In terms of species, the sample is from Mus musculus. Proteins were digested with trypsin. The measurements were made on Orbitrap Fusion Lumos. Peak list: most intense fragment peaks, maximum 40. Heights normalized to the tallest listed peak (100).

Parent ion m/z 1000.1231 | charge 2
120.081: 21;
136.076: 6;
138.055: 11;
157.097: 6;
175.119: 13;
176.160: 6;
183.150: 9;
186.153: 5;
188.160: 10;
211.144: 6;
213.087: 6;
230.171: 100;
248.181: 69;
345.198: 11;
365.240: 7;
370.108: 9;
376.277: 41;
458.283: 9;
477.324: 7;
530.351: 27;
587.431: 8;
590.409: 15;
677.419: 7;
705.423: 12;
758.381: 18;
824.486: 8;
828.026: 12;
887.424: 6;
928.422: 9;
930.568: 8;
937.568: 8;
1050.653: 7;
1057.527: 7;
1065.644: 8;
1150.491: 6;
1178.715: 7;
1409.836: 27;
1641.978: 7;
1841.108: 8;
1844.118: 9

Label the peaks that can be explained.
376.277 [y_1] | 477.324 [y_2] | 590.409 [y_3] | 828.026 [y_12++] | 345.198 [b_1] | 458.283 [b_2] | 1409.836 [b_10] | 824.486 [b_5-NH3] | 937.568 [b_6-NH3] | 1050.653 [b_7-NH3] | 1178.715 [b_8-NH3] | 230.171 [tag ion]

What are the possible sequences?
(tmt)-DLLRNLLQVDLTK(tmt) (high, 99%)

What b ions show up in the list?
b1, b2 and b10.

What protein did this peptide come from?
cAMP-dependent protein kinase catalytic subunit alpha (Prkaca, P05132), residues 268 to 280 (shared; other genes: 1).